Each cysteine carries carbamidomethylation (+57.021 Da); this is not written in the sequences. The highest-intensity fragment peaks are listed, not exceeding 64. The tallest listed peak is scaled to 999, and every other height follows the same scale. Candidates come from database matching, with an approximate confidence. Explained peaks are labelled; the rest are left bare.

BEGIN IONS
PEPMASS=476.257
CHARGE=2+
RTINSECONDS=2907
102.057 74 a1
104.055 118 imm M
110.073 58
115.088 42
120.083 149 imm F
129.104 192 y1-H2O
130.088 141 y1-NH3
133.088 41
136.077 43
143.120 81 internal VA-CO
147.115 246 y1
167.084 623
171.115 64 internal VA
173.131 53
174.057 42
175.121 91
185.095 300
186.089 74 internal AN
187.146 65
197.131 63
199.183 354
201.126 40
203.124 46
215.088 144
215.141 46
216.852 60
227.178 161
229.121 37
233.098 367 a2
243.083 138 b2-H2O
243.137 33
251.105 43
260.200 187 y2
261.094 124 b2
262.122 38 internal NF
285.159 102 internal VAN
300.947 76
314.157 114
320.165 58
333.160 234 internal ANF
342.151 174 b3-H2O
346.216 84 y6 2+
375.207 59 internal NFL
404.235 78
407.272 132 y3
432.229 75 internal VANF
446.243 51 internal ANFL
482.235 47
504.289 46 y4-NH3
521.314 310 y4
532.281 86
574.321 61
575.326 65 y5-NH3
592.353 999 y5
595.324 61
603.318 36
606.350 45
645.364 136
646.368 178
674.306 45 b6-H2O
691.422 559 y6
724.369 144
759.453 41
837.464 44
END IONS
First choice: EMVANFLK, 0.99
Modified residues: none | Formula: C43H70N10O12S | Calculated monoisotopic mass: 950.4895 Da | Explained intensity: 58% | Bonds covered: 6 of 7 | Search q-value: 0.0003 | From protein: HAD family phosphatase (RAK27_16300, A0AAW9K307) | Residues: 116-123 | Protein's organism: Carnobacterium maltaromaticum

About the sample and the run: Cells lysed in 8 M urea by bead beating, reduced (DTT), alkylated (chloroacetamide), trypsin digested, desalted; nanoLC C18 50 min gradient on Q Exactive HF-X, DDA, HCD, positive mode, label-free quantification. The sample: material: bacterial cells; medium: meat simulation medium; time: exponential growth phase. Protein digestion was performed with trypsin. Data were collected with HCD fragmentation on Q Exactive HF-X.